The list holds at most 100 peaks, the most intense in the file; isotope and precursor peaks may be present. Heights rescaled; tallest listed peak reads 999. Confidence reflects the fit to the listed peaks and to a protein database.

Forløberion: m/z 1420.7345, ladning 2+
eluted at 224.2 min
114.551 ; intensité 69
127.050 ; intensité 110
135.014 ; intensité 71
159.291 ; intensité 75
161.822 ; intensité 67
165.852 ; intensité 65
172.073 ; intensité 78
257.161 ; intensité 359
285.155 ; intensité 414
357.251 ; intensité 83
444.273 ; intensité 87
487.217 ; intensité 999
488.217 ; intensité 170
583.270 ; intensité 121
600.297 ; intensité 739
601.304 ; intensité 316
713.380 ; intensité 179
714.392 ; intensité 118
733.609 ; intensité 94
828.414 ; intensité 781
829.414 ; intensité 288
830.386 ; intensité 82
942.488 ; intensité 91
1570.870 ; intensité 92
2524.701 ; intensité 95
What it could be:
  [Carbamidomethyl]-NLSDLIDLVPSLC[Carbamidomethyl]EDLLSSVDQPLK (0.40)
  none of these (0.60)
Neutral mass: 2839.454 Da
Identified fragments:
487.217 → b4
828.414 → b7
600.297 → b5
285.155 → b2
257.161 → a2
601.304 → b5 13C
829.414 → b7 13C
713.380 → b6
488.217 → b4 13C
583.270 → b5-NH3
357.251 → y3
172.073 → b1

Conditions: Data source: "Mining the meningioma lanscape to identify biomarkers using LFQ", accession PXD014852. The sample was prepared from Homo sapiens. Experimental condition: material: brain tumor tissue; clinical group: meningioma. Proteolysis: trypsin. The instrument in this experiment was Q Exactive; ions were fragmented by HCD.